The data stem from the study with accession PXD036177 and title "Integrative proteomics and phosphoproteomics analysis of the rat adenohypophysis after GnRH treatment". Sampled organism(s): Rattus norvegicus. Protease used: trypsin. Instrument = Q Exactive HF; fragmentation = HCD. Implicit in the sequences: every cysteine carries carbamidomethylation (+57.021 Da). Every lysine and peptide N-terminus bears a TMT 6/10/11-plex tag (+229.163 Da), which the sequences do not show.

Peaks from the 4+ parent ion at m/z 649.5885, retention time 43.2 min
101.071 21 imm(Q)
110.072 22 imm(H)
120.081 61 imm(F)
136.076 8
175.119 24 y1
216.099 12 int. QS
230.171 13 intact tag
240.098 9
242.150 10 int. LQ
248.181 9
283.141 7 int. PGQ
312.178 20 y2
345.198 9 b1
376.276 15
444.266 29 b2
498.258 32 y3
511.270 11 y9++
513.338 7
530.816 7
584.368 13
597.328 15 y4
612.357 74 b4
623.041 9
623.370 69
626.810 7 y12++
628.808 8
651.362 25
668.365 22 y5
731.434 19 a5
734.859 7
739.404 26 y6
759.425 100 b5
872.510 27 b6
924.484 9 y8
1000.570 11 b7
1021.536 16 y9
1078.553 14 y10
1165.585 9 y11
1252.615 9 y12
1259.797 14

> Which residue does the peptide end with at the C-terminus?
Arginine, symbol R.

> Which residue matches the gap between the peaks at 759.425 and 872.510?
The distance between the peaks is 113.085, which fits the residue mass of leucine or isoleucine (L/I), 113.084.

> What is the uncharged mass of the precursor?
In daltons, 2594.325, from (m/z − 1.00728) × 4.

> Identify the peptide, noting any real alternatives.
DVPAFLQQSQSSGPGQAAVWHR - very high

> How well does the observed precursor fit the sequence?
The error is +2.2 ppm relative to the theoretical m/z of 649.5871.

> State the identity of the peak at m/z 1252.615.
The peak at m/z 1252.615 belongs to y12, i.e. the last 12 residues (SSGPGQAAVWHR), charge 1+.